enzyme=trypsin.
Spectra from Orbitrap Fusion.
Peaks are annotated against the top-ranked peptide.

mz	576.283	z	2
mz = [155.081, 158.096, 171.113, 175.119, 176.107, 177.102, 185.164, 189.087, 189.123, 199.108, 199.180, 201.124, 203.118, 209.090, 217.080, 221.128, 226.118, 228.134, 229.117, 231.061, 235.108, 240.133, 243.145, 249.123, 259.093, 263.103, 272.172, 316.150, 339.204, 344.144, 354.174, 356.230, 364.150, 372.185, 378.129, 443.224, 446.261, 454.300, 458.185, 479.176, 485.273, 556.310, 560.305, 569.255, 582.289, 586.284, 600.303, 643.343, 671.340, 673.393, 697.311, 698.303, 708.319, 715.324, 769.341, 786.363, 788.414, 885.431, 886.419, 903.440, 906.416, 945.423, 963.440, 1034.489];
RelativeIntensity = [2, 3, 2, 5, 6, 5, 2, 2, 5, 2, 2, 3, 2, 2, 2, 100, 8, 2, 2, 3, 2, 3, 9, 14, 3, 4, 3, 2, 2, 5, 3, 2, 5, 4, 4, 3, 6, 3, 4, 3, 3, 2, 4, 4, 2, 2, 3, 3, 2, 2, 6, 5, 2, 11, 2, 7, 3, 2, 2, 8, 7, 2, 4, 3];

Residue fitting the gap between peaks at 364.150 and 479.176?
The residue mass of aspartate (D) is 115.027, which matches the gap of 115.026.

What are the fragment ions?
[(171.113, "y2-H2O"), (189.123, "y2"), (201.124, "int. DL-CO"), (221.128, "a2"), (228.134, "int. LN"), (229.117, "int. DL"), (231.061, "int. DD"), (235.108, "int. FD-CO"), (243.145, "int. NK"), (249.123, "b2"), (263.103, "int. FD"), (344.144, "int. DDL"), (354.174, "int. NKE-H2O"), (356.230, "int. LNK"), (364.150, "b3"), (372.185, "int. NKE"), (378.129, "int. FDD"), (443.224, "y8-H2O²⁺"), (446.261, "y4"), (458.185, "int. DDLN"), (479.176, "b4"), (485.273, "int. LNKE"), (560.305, "y5"), (673.393, "y6"), (788.414, "y7"), (885.431, "y8-H2O"), (886.419, "y8-NH3"), (903.440, "y8"), (945.423, "b8-H2O"), (963.440, "b8")]

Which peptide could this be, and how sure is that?
TFDDLNKEAV (high, 99%)